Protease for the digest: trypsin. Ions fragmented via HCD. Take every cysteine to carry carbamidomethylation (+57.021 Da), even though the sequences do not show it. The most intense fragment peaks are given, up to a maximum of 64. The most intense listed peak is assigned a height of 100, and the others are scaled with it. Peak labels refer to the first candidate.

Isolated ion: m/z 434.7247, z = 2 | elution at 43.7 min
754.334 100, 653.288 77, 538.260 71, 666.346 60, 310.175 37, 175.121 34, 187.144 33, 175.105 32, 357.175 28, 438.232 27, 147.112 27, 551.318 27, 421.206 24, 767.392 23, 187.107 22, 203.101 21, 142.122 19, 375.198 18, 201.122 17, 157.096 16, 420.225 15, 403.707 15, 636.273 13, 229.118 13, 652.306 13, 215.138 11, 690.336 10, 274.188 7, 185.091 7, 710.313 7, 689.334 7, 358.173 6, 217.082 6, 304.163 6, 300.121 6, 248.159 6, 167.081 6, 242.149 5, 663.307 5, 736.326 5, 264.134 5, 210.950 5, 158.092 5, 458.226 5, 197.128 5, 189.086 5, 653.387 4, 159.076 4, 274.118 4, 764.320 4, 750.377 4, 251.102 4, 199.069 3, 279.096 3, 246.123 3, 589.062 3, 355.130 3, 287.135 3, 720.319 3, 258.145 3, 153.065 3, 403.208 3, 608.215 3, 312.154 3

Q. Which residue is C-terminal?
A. Lysine (K).

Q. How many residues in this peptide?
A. Its length is 7 residues.

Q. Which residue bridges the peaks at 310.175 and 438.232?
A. Difference 128.057, in line with glutamine (Q) (residue mass 128.059).

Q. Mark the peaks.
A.
147.112,y1
310.175,y2
438.232,y3
551.318,y4
666.346,y5
767.392,y6
203.101,b2
420.225,y3-18
421.206,y3-17
375.198,y6-18(2+)
185.091,b2-18
300.121,b3-18
175.105,a2
357.175,DIQ internal
458.226,TDIQ internal

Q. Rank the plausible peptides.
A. TTDIQYK
Chance of being right: 99%

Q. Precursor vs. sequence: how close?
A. The mass error is +1.2 ppm, as the calculated m/z is 434.7242.